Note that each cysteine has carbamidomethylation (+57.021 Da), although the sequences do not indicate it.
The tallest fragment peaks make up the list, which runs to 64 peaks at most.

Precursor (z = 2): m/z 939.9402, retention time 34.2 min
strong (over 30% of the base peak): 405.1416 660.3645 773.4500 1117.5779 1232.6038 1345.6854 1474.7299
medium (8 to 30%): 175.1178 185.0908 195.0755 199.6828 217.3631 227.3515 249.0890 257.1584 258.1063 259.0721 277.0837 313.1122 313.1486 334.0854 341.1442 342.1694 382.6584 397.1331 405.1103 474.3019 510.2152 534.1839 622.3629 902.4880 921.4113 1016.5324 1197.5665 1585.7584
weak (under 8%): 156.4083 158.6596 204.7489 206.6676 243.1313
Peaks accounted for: 175.1178: y1 +R, 474.3019: y4 +SIV, 660.3645: y6 +GE, 773.4500: y7 +L, 902.4880: y8 +E, 1016.5324: y9 +N, 1117.5779: y10 +T, 1232.6038: y11 +D, 1345.6854: y12 +I, 1474.7299: y13 +E, 277.0837: b2 +M(ox)E, 405.1416: b3 +Q, 534.1839: b4 +E, 257.1584: y2-NH3, 1585.7584: y14-NH3, 259.0721: b2-H2O, 341.1442: b3-CH4SO, 249.0890: a2, 243.1313: int(EI), 258.1063: int(EQ)
Candidates, best first:
1. M(ox)EQEIDTNELGESIVR, 90%
Mods: oxidation on M1; Monoisotopic mass: 1877.8677 Da; Precursor error: -1.0 ppm

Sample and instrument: The sample under study is from Flavobacterium johnsoniae UW101. For digestion, trypsin was used. Mass spectrometer: Orbitrap Fusion Lumos.